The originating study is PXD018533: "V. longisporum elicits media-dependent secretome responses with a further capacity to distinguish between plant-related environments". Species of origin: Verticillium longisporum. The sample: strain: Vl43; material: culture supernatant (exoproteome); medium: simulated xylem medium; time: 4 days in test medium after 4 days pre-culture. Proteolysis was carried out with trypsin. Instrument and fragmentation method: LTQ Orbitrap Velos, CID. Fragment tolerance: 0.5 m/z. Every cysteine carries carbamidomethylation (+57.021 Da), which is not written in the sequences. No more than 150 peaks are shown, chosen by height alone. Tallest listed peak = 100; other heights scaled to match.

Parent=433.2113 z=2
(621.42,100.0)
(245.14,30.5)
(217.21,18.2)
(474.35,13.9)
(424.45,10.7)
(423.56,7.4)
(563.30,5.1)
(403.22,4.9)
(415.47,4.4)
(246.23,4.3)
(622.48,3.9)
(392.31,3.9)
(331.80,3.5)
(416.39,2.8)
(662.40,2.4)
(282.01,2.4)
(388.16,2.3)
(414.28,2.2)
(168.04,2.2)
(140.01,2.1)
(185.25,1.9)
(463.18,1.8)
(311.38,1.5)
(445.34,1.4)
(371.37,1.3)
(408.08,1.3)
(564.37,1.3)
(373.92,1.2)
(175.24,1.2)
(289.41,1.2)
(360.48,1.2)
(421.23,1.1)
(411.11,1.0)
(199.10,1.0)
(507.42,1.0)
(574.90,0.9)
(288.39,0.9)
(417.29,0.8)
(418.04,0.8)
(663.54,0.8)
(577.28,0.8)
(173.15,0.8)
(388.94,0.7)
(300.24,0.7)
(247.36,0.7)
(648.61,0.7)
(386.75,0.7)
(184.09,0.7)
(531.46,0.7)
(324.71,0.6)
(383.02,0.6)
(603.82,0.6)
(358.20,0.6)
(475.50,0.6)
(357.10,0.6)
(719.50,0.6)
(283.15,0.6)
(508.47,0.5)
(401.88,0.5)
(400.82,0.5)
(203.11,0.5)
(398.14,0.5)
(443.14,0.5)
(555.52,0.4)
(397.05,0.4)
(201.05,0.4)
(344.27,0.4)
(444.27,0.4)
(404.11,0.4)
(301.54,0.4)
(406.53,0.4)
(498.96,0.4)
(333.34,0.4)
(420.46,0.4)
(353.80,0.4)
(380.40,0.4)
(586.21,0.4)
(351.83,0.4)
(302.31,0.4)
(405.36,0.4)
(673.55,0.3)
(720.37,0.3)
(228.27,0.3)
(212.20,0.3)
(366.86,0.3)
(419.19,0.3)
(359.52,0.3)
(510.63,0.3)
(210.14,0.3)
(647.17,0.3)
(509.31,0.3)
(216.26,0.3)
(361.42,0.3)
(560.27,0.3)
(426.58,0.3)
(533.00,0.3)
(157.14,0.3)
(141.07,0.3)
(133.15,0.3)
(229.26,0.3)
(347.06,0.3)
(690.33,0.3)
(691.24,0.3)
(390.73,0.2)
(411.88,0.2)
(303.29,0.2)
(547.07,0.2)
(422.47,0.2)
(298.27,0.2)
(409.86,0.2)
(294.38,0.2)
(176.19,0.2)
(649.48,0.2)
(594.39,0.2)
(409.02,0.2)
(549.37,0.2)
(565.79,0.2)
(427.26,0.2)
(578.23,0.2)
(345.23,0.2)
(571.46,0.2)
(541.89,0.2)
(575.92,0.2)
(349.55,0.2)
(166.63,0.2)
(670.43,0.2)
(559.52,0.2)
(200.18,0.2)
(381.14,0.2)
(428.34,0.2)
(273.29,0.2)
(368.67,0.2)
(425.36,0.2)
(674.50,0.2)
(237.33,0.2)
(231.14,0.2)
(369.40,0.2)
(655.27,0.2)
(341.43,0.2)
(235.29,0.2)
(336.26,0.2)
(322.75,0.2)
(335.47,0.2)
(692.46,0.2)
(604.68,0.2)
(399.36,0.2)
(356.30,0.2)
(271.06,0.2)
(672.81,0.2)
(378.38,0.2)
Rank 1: TE[Methyl]FANNR
ID confidence: good
Lower-ranked matches: -
Precursor error: -1.1 ppm; Bonds covered: 3 of 6; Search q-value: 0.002; Measured neutral mass: 864.408 Da
Assignments: 403.22 is y3, 474.35 is y4, 621.42 is y5, 245.14 is b2, 392.31 is b3, 217.21 is a2, 424.45 is precursor-H2O²⁺, 404.11 is y3 iso1, 475.50 is y4 iso1, 622.48 is y5 iso1